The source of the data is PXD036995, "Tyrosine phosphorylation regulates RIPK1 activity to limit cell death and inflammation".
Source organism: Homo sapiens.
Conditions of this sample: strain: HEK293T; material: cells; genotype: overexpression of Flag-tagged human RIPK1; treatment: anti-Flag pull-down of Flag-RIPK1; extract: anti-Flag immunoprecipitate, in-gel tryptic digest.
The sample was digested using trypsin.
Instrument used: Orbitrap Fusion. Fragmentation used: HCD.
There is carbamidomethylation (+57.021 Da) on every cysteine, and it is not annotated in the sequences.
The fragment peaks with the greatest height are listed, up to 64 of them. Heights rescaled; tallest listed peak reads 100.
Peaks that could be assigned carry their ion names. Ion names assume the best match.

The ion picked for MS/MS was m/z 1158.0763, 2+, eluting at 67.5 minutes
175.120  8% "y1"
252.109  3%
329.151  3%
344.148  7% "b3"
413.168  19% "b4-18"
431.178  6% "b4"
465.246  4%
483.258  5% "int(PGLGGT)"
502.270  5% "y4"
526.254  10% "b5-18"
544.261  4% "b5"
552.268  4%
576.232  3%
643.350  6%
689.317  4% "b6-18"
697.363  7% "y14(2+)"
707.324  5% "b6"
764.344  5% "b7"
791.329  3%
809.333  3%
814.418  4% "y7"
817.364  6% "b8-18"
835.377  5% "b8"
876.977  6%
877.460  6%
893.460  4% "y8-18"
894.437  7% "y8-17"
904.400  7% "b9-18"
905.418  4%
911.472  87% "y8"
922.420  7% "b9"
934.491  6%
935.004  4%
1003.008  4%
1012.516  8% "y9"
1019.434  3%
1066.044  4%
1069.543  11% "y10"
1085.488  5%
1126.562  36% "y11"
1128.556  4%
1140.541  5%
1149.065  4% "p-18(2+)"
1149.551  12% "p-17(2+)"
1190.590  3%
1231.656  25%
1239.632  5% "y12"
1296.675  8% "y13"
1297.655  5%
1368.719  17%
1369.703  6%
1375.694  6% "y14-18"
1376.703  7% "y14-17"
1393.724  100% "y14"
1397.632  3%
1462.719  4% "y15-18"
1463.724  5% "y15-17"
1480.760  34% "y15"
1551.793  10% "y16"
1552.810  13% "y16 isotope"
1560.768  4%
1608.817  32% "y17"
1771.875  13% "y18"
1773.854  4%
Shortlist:
1. DDLSLYGASPGLGGTPPSQNNVR | 99%
PTMs: none; Chemical formula: C98H155N29O36; Share of listed intensity explained: 78%; Bonds covered: 16 of 22